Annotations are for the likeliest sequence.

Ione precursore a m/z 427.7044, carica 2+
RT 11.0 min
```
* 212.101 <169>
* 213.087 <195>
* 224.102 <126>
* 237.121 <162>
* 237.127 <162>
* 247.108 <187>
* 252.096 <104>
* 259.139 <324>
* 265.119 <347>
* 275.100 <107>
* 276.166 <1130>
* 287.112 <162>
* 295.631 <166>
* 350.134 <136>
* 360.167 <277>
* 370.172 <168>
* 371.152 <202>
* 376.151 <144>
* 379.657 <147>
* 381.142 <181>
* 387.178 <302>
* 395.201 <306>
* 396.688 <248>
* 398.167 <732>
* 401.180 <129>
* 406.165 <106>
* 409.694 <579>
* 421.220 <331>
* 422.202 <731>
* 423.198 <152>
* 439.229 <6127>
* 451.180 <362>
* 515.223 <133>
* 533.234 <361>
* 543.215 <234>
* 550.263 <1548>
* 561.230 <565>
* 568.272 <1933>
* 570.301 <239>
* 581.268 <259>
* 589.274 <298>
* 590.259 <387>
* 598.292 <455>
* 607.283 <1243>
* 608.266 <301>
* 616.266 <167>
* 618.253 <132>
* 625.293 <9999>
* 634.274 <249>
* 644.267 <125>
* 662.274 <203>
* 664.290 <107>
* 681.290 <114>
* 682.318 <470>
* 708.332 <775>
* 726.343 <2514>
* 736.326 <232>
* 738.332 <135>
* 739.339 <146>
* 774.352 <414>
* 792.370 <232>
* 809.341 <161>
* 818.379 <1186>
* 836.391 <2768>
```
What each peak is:
y2 +TR 276.166
y3 +Y 439.229
y4 +E 568.272
y5 +G 625.293
y6 +T 726.343
y3-H2O 421.220
y3-NH3 422.202
y4-H2O 550.263
y5-H2O 607.283
y5-NH3 608.266
y6-H2O 708.332
b2-H2O 212.101
b2-NH3 213.087
b4-H2O 398.167
b5-H2O 561.230
b6-H2O 662.274
a3 259.139
internal YT-CO 237.121
internal YT-H2O 247.108
internal YT 265.119
internal GEY 350.134
internal TGEY 451.180
Best candidate: QTGEYTR
ID confidence: very strong
Not ruled out: -
Chemical formula: C35H55N11O14
Calculated monoisotopic mass: 853.3930 Da
Mass error: +1.5 ppm
Bond coverage: 5 of 6
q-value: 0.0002
Measured neutral mass: 853.394 Da

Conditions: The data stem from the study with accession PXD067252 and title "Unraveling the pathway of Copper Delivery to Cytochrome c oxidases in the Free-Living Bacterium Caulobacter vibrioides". The specimen is from Caulobacter vibrioides NA1000. Proteolysis: trypsin. The instrument was timsTOF Pro.